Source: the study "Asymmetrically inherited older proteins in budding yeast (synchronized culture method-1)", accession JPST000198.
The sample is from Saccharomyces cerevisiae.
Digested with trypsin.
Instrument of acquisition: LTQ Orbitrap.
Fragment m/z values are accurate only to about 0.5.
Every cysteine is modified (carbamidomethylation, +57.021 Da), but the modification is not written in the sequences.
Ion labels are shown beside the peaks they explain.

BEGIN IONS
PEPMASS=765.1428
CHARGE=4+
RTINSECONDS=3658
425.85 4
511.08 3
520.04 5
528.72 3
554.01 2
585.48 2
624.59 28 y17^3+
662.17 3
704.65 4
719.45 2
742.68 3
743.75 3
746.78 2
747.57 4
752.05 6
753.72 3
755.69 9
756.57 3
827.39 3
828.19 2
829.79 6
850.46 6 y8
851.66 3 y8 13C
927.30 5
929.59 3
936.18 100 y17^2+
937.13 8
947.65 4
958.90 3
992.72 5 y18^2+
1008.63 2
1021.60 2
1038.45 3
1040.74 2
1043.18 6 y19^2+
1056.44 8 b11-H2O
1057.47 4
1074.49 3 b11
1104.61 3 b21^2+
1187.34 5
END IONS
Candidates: {"SPSGNEINSSTIPDNHPVLNK(+6)PALESEAK(+6)": "90%"}
PTMs: a heavy SILAC label on K21 and a heavy SILAC label on K29
Formula: C117[13C]12H209N37O48
Precursor error: -1.1 ppm
Intensity explained: 59%
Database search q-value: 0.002
Protein match: Pre-tRNA-processing protein PTA1 (PTA1, Q01329)
Organism: Saccharomyces cerevisiae
Observed mass: 3056.542 Da
Stretches of unproven order: S1-S10, P13-K21, P22-K29